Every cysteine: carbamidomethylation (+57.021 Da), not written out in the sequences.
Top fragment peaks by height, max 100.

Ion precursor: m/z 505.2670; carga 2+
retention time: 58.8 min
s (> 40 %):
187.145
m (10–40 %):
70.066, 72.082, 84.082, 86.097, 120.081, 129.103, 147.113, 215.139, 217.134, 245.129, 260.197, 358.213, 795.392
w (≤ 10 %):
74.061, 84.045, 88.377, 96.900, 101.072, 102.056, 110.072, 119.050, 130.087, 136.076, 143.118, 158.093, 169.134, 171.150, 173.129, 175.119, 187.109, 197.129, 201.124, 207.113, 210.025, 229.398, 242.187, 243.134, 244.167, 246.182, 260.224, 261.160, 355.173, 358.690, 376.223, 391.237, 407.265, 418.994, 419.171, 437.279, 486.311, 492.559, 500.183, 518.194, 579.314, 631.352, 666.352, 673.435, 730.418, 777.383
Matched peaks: 74.061 (a1+) | 84.045 (immonium E-H2O) | 84.082 (immonium K-NH3) | 86.097 (immonium L/I) | 102.056 (immonium E) | 129.103 (y1-H2O+) | 130.087 (y1-NH3+) | 147.113 (y1+) | 187.145 (a2+) | 197.129 (b2-H2O+) | 215.139 (b2+) | 242.187 (y2-H2O+) | 243.134 (internal IE) | 260.197 (y2+) | 391.237 (y3+) | 579.314 (y5+) | 666.352 (y6+) | 777.383 (y7-H2O+) | 795.392 (y7+)
Ranking:
#1 TIESSTMLK (confidence 0.99)
Modified residues: none
Precursor mass error: +3.3 ppm
Matched intensity: 60%
Bonds covered: 6 of 8
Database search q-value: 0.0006
Protein match: Peroxisomal membrane protein PEX13 (Pex13, Q9D0K1)
Protein positions: 344-352
Taxon: Mus musculus
Order not shown by the fragments: T1-I2, S5-T6

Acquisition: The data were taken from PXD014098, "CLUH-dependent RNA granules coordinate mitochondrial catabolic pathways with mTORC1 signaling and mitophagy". The specimen is from Mus musculus. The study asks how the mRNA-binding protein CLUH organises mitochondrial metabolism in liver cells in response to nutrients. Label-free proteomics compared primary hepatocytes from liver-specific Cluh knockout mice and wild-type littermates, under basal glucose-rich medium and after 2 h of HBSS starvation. Conditions of this sample: material: primary hepatocytes; genotype: liver-specific Cluh knockout. For digestion, trypsin was used. The instrument in this experiment was Q Exactive; ions were fragmented by HCD.